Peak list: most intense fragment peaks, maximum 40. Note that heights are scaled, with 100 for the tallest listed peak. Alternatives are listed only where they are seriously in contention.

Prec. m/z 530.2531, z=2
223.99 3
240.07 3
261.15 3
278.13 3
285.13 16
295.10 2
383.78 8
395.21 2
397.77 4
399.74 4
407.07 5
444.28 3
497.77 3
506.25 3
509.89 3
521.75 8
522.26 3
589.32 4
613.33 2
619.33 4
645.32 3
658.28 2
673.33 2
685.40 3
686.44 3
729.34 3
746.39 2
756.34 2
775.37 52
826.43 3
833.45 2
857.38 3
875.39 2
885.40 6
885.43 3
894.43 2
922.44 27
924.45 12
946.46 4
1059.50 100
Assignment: HFGEWVER
Estimated probability: 99%
Molecular formula: C49H66N14O13 | Share of listed intensity explained: 67% | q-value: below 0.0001 | Source protein: Glutamate dehydrogenase (SAMN05444388_109105, A0A1M5S2S7) | Position in protein: 96-103 | Observed mass: 1058.492 Da
Matched peaks:
589.32 y(4)
775.37 y(6) +GE
922.44 y(7) +F
285.13 b(2) +HF
756.34 b(6)
885.40 b(7) +E
521.75 precursor-NH3^2+
1059.50 precursor

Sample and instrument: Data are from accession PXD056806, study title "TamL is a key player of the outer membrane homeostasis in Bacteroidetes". The sample comes from Flavobacterium johnsoniae. The sample: medium: CYE medium. Cleaved with trypsin. Spectra from timsTOF Pro.